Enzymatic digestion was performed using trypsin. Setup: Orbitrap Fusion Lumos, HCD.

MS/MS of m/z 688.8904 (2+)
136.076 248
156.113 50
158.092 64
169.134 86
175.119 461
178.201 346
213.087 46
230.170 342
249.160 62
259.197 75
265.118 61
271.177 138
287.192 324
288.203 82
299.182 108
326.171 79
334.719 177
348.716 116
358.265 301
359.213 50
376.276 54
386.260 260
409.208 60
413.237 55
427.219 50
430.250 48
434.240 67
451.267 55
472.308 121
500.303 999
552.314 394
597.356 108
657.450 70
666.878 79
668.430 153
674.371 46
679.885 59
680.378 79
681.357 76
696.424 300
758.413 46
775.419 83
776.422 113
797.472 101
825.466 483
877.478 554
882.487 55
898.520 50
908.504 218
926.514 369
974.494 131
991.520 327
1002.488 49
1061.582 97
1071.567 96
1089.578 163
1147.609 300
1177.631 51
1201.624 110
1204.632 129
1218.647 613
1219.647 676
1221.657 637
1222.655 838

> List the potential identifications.
[TMT6plex]-GVNPVETYIR
Chance of being right: 99%
Lower-ranked matches: none in contention

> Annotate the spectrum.
175.119 y1
288.203 y2
451.267 y3
552.314 y4
681.357 y5
877.478 y7
991.520 y8
287.192 b1
386.260 b2
500.303 b3
597.356 b4
696.424 b5
825.466 b6
926.514 b7
1089.578 b8
158.092 y1-NH3
271.177 y2-NH3
434.240 y3-NH3
974.494 y8-NH3
908.504 b7-H2O
1071.567 b8-H2O
259.197 a1
358.265 a2
472.308 a3
668.430 a5
797.472 a6
898.520 a7
1061.582 a8
679.885 p-H2O^2
680.378 p-NH3^2
265.118 TY internal
326.171 PVE internal
427.219 PVET internal
136.076 Y immonium
230.170 whole tag

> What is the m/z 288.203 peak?
Peak m/z 288.203 -> y2: the last 2 residues (IR), charge 1+.

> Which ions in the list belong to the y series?
y1, y2, y3, y4, y5, y7 and y8.

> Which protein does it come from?
Quinone oxidoreductase (Cryz, P47199), residues 46 to 55.